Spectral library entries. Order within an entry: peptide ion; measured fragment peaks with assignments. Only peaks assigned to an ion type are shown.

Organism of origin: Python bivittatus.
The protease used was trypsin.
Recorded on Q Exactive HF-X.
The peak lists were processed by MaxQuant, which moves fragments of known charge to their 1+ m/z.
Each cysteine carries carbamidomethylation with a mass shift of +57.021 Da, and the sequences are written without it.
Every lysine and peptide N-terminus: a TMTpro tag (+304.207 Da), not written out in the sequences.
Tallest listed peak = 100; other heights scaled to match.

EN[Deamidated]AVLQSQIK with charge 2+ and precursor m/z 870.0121
305.214 9 whole tag
406.262 3 a1+
434.257 18 b1+
451.320 33 y1+
549.284 48 b2+
564.404 13 y2+
620.321 11 b3+
675.436 2 y3-NH3+
691.394 2 a4+
692.463 6 y3+
719.390 13 b4+
779.495 17 y4+
804.478 1 a5+
832.473 11 b5+
861.008 4 prec-H2O++
890.526 5 y5-NH3+
907.551 8 y5+
932.536 1 a6+
960.531 12 b6+
1020.637 12 y6+
1047.563 4 b7+
1119.705 5 y7+
1147.634 5 a8+
1157.614 3 b8-H2O+
1172.722 2 y8-H2O+
1175.621 9 b8+
1190.743 30 y8+
1260.713 1 a9+
1288.706 9 b9+
1305.772 11 y9+
1739.019 100 prec+
Confidence: 99%